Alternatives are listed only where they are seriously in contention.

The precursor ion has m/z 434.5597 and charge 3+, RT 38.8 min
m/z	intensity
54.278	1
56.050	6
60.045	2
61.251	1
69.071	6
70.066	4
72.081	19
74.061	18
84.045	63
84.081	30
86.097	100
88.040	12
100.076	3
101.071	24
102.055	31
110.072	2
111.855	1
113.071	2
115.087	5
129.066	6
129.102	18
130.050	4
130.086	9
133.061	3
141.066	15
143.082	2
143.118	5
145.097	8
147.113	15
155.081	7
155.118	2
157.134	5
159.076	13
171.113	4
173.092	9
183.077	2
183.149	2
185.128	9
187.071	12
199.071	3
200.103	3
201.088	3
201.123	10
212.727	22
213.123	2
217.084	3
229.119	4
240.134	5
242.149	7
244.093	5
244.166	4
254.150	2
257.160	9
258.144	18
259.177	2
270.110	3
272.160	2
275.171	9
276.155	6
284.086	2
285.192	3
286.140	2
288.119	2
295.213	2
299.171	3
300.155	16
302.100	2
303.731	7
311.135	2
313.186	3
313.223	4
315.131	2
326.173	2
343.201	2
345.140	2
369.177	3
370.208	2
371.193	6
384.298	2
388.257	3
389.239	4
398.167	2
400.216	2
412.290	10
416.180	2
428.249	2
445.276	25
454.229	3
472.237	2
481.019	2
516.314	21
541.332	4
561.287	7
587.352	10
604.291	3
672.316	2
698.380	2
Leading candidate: ADIATDQAAGLQK
Confidence: 0.99
PTMs: none
Formula: C54H92N16O21
Bond coverage: 10 of 12
Neutral mass: 1300.657 Da
What each peak is: 74.061 y(1)++, 84.045 imm Q-NH3, 84.081 imm K-NH3, 86.097 imm L/I, 88.040 imm D, 101.071 imm Q, 129.102 y(1)-H2O, 130.086 y(1)-NH3, 147.113 y(1), 159.076 a(2), 187.071 b(2), 200.103 AAG internal, 242.149 AGL internal, 257.160 y(2)-H2O, 258.144 y(2)-NH3, 270.110 ATD-H2O internal, 272.160 a(3), 275.171 y(2), 288.119 ATD internal, 299.171 GLQ internal, 300.155 b(3), 313.186 AAGL internal, 315.131 DQA internal, 345.140 TDQ internal, 370.208 AGLQ internal, 371.193 b(4), 388.257 y(3), 416.180 ATDQ internal, 428.249 y(4)-NH3, 445.276 y(4), 454.229 b(5)-H2O, 472.237 b(5), 516.314 y(5), 587.352 y(6), 698.380 y(7)-NH3
Apparently also in the isolation window: KALVEAEGDIEK (3+), giving 276.155 y(2), 313.223 b(3), 389.239 y(3), 412.290 b(4), 541.332 b(5), 561.287 y(5)

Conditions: The sample under study is from Fructobacillus tropaeoli. Sample conditions: strain: CRL 2034; material: cell-free extract; medium: MRSf; time: 24 h growth; extract: size-exclusion chromatography selenium peak fraction, trypsin digest. The sample was digested using trypsin. Spectra were acquired by HCD fragmentation; the instrument was Q Exactive HF.